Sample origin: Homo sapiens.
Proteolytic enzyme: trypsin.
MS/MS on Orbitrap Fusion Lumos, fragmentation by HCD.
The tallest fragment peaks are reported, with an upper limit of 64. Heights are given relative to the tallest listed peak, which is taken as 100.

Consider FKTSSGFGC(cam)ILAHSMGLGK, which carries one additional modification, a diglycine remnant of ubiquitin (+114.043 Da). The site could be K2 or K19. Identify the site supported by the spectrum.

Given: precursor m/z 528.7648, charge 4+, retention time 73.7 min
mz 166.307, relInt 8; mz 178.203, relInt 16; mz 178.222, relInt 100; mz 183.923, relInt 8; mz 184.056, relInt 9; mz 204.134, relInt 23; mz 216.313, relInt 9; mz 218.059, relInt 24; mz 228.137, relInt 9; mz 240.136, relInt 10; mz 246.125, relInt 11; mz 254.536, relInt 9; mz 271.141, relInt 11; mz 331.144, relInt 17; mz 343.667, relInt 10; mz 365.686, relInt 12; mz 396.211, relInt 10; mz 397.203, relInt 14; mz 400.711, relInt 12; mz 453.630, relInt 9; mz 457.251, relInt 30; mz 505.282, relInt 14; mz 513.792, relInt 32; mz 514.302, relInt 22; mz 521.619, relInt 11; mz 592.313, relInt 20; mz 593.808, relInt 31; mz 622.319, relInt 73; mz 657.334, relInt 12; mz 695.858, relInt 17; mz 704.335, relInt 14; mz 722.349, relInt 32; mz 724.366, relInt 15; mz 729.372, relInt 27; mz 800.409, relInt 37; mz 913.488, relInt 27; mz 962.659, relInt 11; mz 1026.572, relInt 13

Answer: K2 (FK(gg)TSSGFGC(cam)ILAHSMGLGK). What is seen for y12++ at 622.319, b6+ at 722.349 and y8+ at 800.409 fits K2 and does not fit K19.

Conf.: 0.99
Labelled peaks: 622.319 -> y12++ | 800.409 -> y8+ | 722.349 -> b6+ | 513.792 -> y10++ | 593.808 -> y11++ | 457.251 -> y9++ | 729.372 -> y7+ | 913.488 -> y9+ | 218.059 -> internal GC(cam) | 204.134 -> y2+ | 592.313 -> y6+ | 331.144 -> internal GC(cam)I | 695.858 -> y13++ | 724.366 -> y14++ | 704.335 -> b6-H2O+ | 505.282 -> y5+ | 1026.572 -> y10+ | 400.711 -> y8++ | 396.211 -> y11+++ | 228.137 -> internal GLG